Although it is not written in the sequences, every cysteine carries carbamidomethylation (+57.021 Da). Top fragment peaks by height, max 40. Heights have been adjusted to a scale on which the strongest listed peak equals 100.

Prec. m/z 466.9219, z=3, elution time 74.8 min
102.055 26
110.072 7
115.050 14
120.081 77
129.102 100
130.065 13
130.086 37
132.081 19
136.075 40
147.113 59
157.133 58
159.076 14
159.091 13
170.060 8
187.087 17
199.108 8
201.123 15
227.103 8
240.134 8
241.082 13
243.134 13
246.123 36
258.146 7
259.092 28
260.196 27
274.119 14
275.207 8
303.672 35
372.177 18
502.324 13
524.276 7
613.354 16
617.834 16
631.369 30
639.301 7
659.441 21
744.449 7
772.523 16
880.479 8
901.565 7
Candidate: YKEFSLEEIIK (0.99)
Mods: none
Calculated monoisotopic mass: 1397.7442 Da
Explained intensity: 51%
Backbone bonds with an ion: 5 of 10
Source protein: Bacitracin synthetase 1 BacA (bacA1, Q8DTJ5)
Organism: Streptococcus mutans
Matched peaks:
102.055 → E immonium
120.081 → F immonium
129.102 → y1-H2O+
130.086 → y1-NH3+
136.075 → Y immonium
147.113 → y1+
260.196 → y2+
372.177 → internal LEE
502.324 → y4+
613.354 → y5-H2O+
631.369 → y5+
744.449 → y6+

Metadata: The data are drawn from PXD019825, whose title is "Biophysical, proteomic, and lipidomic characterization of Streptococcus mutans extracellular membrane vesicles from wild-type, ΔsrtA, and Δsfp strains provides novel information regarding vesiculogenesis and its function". Species sampled: Streptococcus mutans serotype C. Recorded for this sample: material: cytoplasmic membrane; medium: Terleckyj defined medium; genotype: wild type. Digestion enzyme: trypsin. The spectra were recorded on Q Exactive HF.